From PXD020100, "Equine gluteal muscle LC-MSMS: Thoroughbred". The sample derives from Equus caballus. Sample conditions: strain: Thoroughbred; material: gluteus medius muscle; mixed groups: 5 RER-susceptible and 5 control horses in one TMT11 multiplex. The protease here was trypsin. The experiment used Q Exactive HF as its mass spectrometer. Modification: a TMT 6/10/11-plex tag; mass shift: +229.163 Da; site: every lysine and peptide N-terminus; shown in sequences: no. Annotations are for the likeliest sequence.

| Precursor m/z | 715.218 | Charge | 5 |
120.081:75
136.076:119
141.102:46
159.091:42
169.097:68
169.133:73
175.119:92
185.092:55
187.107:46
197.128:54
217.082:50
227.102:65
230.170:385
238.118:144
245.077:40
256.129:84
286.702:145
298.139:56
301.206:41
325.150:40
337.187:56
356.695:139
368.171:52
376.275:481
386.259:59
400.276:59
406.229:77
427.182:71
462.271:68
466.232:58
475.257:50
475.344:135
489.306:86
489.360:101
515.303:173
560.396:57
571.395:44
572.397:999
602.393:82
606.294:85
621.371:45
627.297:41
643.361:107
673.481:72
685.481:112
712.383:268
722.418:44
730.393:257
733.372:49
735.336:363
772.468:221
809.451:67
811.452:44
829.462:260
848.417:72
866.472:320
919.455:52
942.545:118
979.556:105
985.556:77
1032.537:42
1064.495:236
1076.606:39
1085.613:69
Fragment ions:
m/z 136.076: imm(Y)
m/z 141.102: internal PA-CO
m/z 169.097: internal PA
m/z 169.133: internal PV-CO
m/z 185.092: internal SP
m/z 187.107: internal SV
m/z 197.128: internal PV
m/z 227.102: internal PE
m/z 230.170: cleaved tag
m/z 238.118: internal SPA-H2O
m/z 256.129: internal SPA
m/z 286.702: y3 2+
m/z 298.139: internal PEA
m/z 301.206: b1
m/z 376.275: y1
m/z 400.276: b2
m/z 427.182: internal PEAE
m/z 475.344: y2
m/z 489.306: internal MK
m/z 515.303: b3
m/z 572.397: y3
m/z 602.393: internal LMK
m/z 627.297: internal PEAELS
m/z 643.361: b4
m/z 685.481: y4
m/z 712.383: b5-H2O
m/z 730.393: b5
m/z 772.468: b10 2+
m/z 811.452: b6-H2O
m/z 829.462: b6
m/z 942.545: b7
m/z 985.556: b14 2+
m/z 1076.606: b16-H2O 2+
m/z 1085.613: b16 2+
Assignment: AVDQSVLLMKPEAELSPASVYSLLPVK (confident)
Modified residues: only the fixed ones; Chemical formula: C155[13C]12H278N33[15N]3O46S; Share of listed intensity explained: 66%; Bonds covered: 14 of 26; Organism: Equus caballus; Precursor neutral mass: 3571.054 Da; Residues the ladder does not order: L8-K10, P11-E14, L15-S16, P17-L23